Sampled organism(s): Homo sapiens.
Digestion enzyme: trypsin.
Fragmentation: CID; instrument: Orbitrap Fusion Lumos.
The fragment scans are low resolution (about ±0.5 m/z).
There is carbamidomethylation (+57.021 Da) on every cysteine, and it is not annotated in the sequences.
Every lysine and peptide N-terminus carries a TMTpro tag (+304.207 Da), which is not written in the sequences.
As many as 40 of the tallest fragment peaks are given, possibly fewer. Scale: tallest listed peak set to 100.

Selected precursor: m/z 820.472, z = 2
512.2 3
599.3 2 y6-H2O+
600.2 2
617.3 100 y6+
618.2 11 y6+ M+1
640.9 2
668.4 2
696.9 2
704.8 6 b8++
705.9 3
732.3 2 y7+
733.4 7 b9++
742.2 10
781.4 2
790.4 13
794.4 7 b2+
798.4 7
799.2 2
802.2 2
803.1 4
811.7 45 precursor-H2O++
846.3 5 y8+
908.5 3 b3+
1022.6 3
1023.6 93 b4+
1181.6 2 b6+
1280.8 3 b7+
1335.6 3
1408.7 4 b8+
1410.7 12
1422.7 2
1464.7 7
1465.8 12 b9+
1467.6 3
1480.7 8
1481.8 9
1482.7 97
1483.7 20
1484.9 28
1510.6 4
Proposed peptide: GKNDGTVQGR
Estimated confidence: 0.99
Competing matches: none found
Modifications: only the fixed ones
Formula: C56[13C]14H120N18[15N]4O22
Cleavages seen: 7 of 9
Protein match: Dynactin subunit 1 (DCTN1, Q14203)
Neutral mass: 1638.929 Da